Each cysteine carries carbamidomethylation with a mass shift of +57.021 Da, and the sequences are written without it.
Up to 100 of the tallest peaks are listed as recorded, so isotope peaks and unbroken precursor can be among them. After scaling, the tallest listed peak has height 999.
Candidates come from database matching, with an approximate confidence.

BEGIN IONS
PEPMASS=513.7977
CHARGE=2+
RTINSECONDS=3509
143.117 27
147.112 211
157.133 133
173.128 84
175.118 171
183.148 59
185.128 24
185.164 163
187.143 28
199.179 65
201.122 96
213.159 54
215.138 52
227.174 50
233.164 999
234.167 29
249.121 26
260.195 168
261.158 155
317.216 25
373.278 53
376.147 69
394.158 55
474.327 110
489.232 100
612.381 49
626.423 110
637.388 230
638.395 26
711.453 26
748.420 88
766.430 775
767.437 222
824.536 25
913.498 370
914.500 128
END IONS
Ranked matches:
1. LFEYTLLK (almost certain)
Mods: none
Molecular formula: C51H79N9O13
Theoretical neutral mass: 1025.5797 Da
Error: +1.1 ppm
Bond coverage: 7 of 7
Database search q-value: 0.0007
Measured neutral mass: 1025.581 Da
Order taken from the database: none
Peak labels:
233.16 → a_2
766.43 → y_6
913.50 → y_7
637.39 → y_5
767.44 → y_6 M+1
147.11 → y_1
260.20 → y_2
261.16 → b_2
914.50 → y_7 M+1
474.33 → y_4
748.42 → y_6-H2O
376.15 → internal EYT-H2O
199.18 → internal LL-CO
394.16 → internal EYT
373.28 → y_3
215.14 → internal TL
227.17 → internal LL
234.17 → a_2 M+1
187.14 → internal TL-CO
638.40 → y_5 M+1

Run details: The proteins were cleaved with trypsin. Recorded on Q Exactive.